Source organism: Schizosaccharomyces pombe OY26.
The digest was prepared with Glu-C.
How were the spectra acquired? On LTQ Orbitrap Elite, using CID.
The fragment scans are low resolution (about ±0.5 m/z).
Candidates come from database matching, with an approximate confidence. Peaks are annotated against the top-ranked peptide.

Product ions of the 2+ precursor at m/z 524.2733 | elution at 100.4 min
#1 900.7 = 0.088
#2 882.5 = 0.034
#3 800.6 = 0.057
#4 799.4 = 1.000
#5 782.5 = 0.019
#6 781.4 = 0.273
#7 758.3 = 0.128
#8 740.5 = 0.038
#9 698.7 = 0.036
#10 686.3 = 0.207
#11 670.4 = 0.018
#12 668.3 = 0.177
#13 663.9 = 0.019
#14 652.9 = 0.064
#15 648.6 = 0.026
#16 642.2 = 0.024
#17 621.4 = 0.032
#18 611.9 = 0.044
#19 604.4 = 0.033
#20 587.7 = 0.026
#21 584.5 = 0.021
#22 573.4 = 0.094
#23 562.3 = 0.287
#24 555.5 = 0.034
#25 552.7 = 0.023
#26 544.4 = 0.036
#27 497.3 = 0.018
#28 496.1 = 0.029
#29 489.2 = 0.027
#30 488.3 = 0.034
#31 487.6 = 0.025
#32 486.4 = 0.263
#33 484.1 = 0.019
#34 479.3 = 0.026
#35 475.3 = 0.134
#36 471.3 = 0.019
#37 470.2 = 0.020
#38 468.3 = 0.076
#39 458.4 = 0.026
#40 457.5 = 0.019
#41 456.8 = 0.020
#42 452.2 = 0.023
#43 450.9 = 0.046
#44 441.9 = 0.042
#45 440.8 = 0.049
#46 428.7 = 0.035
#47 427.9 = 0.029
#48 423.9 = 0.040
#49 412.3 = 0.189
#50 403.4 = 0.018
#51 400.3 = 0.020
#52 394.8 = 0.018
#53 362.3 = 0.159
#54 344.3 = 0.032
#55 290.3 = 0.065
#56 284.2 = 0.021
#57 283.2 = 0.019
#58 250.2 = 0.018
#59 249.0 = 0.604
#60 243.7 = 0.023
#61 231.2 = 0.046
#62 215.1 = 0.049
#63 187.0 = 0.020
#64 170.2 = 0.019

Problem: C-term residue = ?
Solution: That is glutamate (E).

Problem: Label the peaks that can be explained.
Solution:
799.4 → b8
249.0 → y2
562.3 → y5
781.4 → b8-H2O
486.4 → b5
686.3 → b7
668.3 → b7-H2O
362.3 → y3
475.3 → y4
758.3 → y7
573.4 → b6
900.7 → b9
468.3 → b5-H2O
290.3 → b3
800.6 → b8 13C
231.2 → y2-H2O
740.5 → y7-H2O
544.4 → y5-H2O
882.5 → b9-H2O
555.5 → b6-H2O
344.3 → y3-H2O
487.6 → b5 13C
782.5 → b8-H2O 13C

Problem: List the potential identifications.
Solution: MGTPVSLITE (very high)